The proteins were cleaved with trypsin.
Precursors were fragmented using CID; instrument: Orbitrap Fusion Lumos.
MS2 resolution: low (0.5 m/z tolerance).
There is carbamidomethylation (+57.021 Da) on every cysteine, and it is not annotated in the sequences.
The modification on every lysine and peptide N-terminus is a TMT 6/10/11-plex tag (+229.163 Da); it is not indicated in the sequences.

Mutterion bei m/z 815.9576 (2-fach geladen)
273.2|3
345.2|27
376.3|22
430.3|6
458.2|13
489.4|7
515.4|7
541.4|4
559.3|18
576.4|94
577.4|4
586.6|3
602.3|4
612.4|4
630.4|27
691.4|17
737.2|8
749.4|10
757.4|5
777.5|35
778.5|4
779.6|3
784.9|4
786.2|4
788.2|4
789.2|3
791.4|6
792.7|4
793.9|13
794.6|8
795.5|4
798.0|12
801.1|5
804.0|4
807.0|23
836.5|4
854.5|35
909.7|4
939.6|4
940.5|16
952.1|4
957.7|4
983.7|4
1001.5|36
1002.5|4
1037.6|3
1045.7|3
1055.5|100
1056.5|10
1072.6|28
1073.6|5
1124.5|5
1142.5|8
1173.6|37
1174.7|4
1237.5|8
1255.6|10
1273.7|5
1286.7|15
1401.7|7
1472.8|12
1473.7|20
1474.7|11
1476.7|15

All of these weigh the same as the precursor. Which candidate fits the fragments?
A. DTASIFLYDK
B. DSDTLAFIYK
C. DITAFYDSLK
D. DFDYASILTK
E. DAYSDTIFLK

Option C.

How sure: high
Annotated peaks:
- b1, 345.2
- y1, 376.3
- a2, 430.3
- b2, 458.2
- y2, 489.4
- b3-18, 541.4
- b3, 559.3
- y3, 576.4
- y3 M+1, 577.4
- a4, 602.3
- b4-18, 612.4
- b4, 630.4
- y4, 691.4
- a5, 749.4
- b5, 777.5
- b5 M+1, 778.5
- prec-18(2+), 807.0
- y5-18, 836.5
- y5, 854.5
- b6, 940.5
- y6-18, 983.7
- y6, 1001.5
- y6 M+1, 1002.5
- b7-18, 1037.6
- b7, 1055.5
- b7 M+1, 1056.5
- y7, 1072.6
- y7 M+1, 1073.6
- b8-18, 1124.5
- b8, 1142.5
- y8, 1173.6
- y8 M+1, 1174.7
- b9-18, 1237.5
- b9, 1255.6
- y9, 1286.7